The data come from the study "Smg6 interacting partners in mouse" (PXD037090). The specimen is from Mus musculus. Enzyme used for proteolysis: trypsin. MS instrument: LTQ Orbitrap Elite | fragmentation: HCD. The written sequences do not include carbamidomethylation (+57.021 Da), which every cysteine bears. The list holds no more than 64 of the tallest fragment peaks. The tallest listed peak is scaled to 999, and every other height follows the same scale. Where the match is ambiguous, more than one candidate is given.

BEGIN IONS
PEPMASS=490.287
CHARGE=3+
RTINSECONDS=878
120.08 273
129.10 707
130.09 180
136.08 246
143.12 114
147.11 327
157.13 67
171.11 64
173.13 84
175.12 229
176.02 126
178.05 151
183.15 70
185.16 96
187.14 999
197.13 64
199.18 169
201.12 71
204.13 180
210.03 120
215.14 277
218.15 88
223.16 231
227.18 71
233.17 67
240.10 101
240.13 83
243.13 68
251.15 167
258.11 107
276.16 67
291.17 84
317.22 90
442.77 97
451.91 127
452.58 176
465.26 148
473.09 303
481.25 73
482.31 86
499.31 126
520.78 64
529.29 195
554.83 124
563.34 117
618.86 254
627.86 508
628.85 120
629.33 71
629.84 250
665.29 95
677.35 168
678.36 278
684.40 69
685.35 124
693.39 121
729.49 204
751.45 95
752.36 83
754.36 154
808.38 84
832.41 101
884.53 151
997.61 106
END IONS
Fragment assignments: y1-H2O at 129.10; y1-NH3 at 130.09; y1 at 147.11; a2 at 187.14; b2-H2O at 197.13; y2 at 204.13; b2 at 215.14; y3 at 317.22; y8++ at 442.77; y9++ at 499.31; y10-NH3++ at 554.83; y10++ at 563.34; y11-H2O++ at 618.86; y11++ at 627.86; y12++ at 684.40; y8 at 884.53; y9 at 997.61
Candidate sequences:
1. TLEQLSQRPVLGK | 99%
Modifications: none | Monoisotopic mass: 1467.8409 Da | From protein: Protein downstream neighbor of Son (Donson, Q9QXP4) | Organism: Mus musculus